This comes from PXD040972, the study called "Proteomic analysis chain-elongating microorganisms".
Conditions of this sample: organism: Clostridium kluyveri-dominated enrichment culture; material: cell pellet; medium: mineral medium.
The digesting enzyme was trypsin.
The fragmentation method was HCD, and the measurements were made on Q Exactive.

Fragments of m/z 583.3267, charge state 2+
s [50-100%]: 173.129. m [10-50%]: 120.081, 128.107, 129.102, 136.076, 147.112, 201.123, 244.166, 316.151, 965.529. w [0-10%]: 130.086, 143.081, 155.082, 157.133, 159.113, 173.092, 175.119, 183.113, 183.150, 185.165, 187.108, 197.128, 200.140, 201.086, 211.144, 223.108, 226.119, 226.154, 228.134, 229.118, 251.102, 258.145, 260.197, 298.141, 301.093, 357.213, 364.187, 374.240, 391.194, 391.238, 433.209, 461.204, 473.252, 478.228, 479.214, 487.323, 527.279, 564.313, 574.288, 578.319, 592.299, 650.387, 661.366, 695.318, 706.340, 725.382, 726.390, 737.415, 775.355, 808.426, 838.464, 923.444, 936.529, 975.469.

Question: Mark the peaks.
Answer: 147.112 = y1, 260.197 = y2, 374.240 = y3, 487.323 = y4, 650.387 = y5, 737.415 = y6, 965.529 = y8, 201.123 = b2, 316.151 = b3, 129.102 = y1-H2O, 130.086 = y1-NH3, 357.213 = y3-NH3, 183.113 = b2-H2O, 298.141 = b3-H2O, 173.129 = a2, 200.140 = internal-LN-CO, 223.108 = internal-SY-CO, 228.134 = internal-LN, 229.118 = internal-ID, 251.102 = internal-SY, 364.187 = internal-LSY, 391.194 = internal-YLN, 478.228 = internal-SYLN, 479.214 = internal-DLSY, 136.076 = Y immonium

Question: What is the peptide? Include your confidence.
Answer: SIDLSYLNIK
Reliability: almost certain, 99%

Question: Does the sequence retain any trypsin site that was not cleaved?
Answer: No, none.

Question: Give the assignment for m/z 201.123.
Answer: You are looking at b2 at m/z 201.123, which corresponds to the first 2 residues (SI), charge 1+.